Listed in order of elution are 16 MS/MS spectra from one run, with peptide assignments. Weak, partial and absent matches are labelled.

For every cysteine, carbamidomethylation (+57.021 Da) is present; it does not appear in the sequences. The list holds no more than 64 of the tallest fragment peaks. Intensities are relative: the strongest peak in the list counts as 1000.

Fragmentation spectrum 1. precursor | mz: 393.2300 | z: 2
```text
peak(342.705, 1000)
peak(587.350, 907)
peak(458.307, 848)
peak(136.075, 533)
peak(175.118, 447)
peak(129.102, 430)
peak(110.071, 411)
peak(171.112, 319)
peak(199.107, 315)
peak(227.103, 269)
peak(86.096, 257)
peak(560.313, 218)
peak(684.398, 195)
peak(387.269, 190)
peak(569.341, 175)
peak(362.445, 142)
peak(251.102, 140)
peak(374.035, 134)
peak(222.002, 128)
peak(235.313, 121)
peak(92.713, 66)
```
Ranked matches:
1. TPEALVR: 0.98
Ions assigned: Imm-L/I 86.10; a2 171.11; y1 175.12; b2 199.11; internal PE 227.10; y6²⁺ 342.71; y3 387.27; y4 458.31; y5-H2O 569.34; y5 587.35; y6 684.40

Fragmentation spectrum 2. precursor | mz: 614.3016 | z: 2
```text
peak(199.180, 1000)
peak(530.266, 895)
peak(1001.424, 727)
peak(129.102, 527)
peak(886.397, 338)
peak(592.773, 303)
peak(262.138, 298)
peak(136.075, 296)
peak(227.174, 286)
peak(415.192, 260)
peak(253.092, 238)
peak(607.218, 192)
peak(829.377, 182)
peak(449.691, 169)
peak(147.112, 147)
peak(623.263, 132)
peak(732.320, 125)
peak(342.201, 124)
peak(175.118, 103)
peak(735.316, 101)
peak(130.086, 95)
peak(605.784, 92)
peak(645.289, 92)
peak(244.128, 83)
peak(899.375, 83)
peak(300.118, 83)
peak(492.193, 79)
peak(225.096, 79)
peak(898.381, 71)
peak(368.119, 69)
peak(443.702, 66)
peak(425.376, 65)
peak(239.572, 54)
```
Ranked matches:
1. LIDGPSDPNSGR: 0.99
Ions assigned: y1 175.12; a2 199.18; b2 227.17; internal PSD 300.12; b3 342.20; y8²⁺ 415.19; y9²⁺ 443.70; y5 530.27; precursor-NH3²⁺ 605.78; y6 645.29; y7 732.32; y8 829.38; y9 886.40; y10 1001.42

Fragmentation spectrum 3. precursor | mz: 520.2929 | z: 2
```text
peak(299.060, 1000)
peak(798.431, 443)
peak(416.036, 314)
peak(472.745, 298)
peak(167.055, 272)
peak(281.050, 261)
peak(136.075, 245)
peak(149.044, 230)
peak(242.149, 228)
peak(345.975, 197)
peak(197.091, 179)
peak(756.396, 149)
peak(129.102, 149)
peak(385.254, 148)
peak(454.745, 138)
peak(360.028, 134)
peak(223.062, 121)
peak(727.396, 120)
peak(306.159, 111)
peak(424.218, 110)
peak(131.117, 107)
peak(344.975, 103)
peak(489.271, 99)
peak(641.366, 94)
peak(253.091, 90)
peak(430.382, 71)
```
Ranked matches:
1. LQAIDTPGPK: 0.60
2. anything else: 0.40
Ions assigned: y1-H2O 129.10; b2 242.15; y9-H2O²⁺ 454.75; y7 727.40; y8 798.43

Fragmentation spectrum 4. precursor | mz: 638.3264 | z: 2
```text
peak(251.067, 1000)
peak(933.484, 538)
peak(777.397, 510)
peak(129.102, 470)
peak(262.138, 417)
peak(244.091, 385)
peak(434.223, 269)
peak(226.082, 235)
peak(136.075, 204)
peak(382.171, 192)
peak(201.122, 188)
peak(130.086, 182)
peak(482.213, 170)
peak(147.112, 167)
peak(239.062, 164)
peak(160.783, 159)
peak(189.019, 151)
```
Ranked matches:
1. ENVGVTEISAEK: 0.90
Ions assigned: y1-H2O 129.10; y1-NH3 130.09; y1 147.11; internal VT 201.12; b2-H2O 226.08; b2 244.09; b4-H2O 382.17; y4 434.22; y7 777.40; y9 933.48

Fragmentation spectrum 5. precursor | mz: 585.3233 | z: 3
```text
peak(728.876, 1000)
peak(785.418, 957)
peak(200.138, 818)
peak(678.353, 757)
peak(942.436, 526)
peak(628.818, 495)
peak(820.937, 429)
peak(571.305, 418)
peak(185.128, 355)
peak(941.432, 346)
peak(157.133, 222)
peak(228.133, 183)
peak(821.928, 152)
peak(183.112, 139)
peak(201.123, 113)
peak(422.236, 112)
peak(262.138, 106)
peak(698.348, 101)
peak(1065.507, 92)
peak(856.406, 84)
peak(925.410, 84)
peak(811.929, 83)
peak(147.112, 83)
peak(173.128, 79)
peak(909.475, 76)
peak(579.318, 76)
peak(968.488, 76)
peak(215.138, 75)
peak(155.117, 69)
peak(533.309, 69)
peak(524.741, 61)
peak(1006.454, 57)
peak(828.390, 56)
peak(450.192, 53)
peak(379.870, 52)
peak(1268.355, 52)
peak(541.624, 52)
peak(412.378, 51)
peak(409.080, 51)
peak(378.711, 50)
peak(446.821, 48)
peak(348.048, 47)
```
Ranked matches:
1. LALTVDSLAERANPQR: 0.90
Ions assigned: a2 157.13; internal TV-CO 173.13; internal TV-H2O 183.11; b2 185.13; internal TV 201.12; internal LT 215.14; y10²⁺ 571.31; precursor-H2O³⁺ 579.32; y11²⁺ 628.82; y12²⁺ 678.35; y13²⁺ 728.88; y14²⁺ 785.42; y15-H2O²⁺ 811.93; y15²⁺ 820.94

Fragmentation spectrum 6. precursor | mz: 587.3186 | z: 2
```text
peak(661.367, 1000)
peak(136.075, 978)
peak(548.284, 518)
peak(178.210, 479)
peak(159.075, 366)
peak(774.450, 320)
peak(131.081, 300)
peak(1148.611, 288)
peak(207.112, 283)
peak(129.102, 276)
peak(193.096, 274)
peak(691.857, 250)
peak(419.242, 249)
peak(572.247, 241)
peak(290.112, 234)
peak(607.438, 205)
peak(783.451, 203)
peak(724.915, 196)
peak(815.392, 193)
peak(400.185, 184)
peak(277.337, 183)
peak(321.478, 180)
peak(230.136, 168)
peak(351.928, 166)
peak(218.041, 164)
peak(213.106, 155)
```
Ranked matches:
1. VGDQIIEMIR: 0.90
Ions assigned: a2 129.10; b4 400.19; y3 419.24; y4 548.28; y5 661.37; y6 774.45

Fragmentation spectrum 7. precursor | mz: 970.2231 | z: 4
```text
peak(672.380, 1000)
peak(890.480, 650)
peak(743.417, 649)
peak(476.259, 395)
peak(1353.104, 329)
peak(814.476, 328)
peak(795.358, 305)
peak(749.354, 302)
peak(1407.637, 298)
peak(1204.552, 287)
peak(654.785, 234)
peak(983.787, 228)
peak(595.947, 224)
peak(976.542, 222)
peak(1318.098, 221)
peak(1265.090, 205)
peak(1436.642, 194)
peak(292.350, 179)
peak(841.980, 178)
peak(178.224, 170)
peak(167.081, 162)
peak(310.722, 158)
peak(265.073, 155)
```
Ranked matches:
1. SASSEHPVPDSVDVPAPEHPAAETPEAPSVFAPVPGFR: 0.60
2. anything else: 0.40
Ions assigned: y4 476.26; b13²⁺ 654.79; y6 672.38; y7 743.42; b8 795.36; y8 890.48; b24²⁺ 1204.55; b27²⁺ 1353.10; b14 1407.64

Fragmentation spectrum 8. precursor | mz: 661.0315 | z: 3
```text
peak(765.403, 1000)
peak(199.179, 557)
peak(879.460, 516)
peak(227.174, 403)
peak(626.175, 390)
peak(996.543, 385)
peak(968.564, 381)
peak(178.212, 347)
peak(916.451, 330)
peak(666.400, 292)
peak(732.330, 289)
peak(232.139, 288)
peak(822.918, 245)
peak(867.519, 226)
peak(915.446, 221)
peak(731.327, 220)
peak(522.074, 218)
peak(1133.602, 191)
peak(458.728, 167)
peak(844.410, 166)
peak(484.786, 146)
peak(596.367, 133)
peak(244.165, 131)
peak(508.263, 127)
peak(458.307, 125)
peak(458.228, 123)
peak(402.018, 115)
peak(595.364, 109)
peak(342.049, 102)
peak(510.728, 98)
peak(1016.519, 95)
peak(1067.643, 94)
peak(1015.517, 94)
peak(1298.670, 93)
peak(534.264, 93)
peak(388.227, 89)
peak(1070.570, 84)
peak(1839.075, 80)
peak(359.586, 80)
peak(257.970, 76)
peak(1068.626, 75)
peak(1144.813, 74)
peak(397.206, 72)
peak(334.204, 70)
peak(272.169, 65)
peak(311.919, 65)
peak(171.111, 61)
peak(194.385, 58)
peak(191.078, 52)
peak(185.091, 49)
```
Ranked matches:
1. RTAEDTGLAVTTVAHLLGR: 0.90
Ions assigned: y2 232.14; b4 458.23; y4 458.31; y5 595.36; y6 666.40; b7 731.33; b8 844.41; b9 915.45

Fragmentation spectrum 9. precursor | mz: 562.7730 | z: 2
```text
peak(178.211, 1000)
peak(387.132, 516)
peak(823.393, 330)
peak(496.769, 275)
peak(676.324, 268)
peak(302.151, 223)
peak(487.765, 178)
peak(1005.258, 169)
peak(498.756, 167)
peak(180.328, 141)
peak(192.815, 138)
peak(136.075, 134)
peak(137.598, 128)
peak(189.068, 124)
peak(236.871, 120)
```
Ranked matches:
1. MGIFDSIADR: 0.90
Ions assigned: b2 189.07; b3 302.15; y6 676.32; y7 823.39

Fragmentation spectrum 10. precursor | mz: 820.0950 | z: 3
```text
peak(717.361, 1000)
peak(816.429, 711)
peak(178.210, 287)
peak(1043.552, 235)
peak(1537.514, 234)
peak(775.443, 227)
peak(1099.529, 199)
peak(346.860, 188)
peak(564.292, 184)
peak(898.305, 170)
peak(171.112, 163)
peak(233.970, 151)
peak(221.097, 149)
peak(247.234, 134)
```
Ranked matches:
1. VAEPLRTALADDYNLVSNNIGGR: 0.60
2. anything else: 0.40
Ions assigned: b2 171.11; y7 717.36; y8 816.43; y10 1043.55

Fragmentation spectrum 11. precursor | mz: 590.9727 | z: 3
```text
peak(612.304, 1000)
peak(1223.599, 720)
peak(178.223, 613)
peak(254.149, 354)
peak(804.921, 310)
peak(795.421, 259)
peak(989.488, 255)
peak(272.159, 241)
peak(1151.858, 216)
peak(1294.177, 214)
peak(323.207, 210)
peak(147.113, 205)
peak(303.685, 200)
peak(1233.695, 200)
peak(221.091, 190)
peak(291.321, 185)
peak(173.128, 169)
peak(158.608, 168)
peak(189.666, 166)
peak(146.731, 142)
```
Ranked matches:
1. YGLTIPHDLVEEAWK: 0.90
Ions assigned: y1 147.11; b2 221.09; internal GLT-H2O 254.15; internal GLT 272.16; y10²⁺ 612.30; y14-H2O²⁺ 795.42; y8 989.49; y10 1223.60

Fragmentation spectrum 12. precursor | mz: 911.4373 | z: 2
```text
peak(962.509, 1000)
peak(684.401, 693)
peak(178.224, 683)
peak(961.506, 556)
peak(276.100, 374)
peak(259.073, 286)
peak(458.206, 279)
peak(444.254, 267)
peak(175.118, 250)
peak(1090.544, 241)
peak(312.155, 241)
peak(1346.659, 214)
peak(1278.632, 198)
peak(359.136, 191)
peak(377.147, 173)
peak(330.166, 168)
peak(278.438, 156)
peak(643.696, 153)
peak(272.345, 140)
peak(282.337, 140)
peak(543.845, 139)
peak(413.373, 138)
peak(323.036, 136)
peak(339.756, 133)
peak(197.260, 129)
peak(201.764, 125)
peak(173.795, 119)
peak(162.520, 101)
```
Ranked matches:
1. M(ox)QTVFDADVDPALLDR: 0.90
Ions assigned: y1 175.12; b2-NH3 259.07; b2 276.10; internal VDP 312.16; b3-H2O 359.14; b3 377.15; b4-H2O 458.21; y6 684.40; y12 1346.66
Likely also present: ISELTWEPTFATPATR, charge 2, m/z 910.46; its peaks: b3 330.17; y4 444.25; y9 961.51; y10 1090.54

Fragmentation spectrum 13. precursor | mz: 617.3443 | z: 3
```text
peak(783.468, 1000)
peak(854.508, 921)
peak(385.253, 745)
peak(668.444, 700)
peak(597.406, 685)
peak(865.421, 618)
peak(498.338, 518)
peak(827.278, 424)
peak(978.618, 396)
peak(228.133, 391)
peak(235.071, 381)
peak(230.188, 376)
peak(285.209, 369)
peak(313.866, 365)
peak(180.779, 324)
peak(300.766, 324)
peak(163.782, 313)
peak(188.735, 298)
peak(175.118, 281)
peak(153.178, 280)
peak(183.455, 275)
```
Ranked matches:
1. VQTGAPMPTLADAVLPLR: 0.90
Ions assigned: y1 175.12; b2 228.13; y3 385.25; y4 498.34; y5 597.41; y6 668.44; y7 783.47; y8 854.51; b9-H2O 865.42

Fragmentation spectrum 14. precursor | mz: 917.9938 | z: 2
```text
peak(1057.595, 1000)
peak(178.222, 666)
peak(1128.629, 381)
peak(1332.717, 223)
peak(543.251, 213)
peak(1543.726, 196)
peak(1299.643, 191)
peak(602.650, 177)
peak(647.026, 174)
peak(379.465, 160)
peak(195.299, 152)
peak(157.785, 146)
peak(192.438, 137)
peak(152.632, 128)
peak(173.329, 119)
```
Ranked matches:
1. GAFNLGFAPTVVAAATATR: 0.60
2. anything else: 0.40
Ions assigned: b6-NH3 543.25; y11 1057.60; y12 1128.63; y14 1332.72

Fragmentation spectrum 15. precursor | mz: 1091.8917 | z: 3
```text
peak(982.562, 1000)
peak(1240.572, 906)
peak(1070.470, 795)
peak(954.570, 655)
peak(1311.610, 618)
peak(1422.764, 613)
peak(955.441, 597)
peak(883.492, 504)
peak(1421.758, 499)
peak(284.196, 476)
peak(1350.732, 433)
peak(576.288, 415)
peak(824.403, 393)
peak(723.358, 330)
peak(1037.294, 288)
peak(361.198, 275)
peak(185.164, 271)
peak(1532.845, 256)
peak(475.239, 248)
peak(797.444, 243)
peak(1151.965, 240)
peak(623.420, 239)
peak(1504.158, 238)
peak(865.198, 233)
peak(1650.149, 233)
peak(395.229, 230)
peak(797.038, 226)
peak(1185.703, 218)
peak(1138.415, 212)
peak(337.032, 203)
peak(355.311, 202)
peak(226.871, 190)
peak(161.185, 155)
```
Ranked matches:
1. VLAVSGAERVPGVDAPTLTEAGIDMTFTNWR: 0.90
Ions assigned: a2 185.16; b3 284.20; y2 361.20; y3 475.24; y4 576.29; y5 723.36; y6 824.40; b9 883.49; a10 954.57; y7 955.44; b10 982.56; y8 1070.47; y10 1240.57; y11 1311.61; b14 1350.73; b15 1421.76; b15 13C 1422.76

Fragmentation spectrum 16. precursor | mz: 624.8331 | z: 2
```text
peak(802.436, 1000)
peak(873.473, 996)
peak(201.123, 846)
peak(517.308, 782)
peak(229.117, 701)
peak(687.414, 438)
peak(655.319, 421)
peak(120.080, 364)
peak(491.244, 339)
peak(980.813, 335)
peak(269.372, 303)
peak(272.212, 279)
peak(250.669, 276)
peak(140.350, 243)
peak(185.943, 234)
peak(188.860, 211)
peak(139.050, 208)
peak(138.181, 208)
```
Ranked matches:
1. DLFADAVTALGR: 0.90
Ions assigned: Imm-F 120.08; a2 201.12; b2 229.12; y5 517.31; y7 687.41; y8 802.44; y9 873.47

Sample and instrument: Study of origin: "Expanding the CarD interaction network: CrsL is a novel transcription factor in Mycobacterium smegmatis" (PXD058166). Source organism: Mycolicibacterium smegmatis. Recorded for this sample: material: cells; genotype: wild type (untagged); time: stationary phase (24 h); medium: Middlebrook 7H9 with 0.2% glycerol and 0.05% Tween 80; extract: anti-FLAG immunoprecipitation eluate. The digestion used trypsin. Mass spectrometer Orbitrap Fusion Lumos, fragmentation HCD.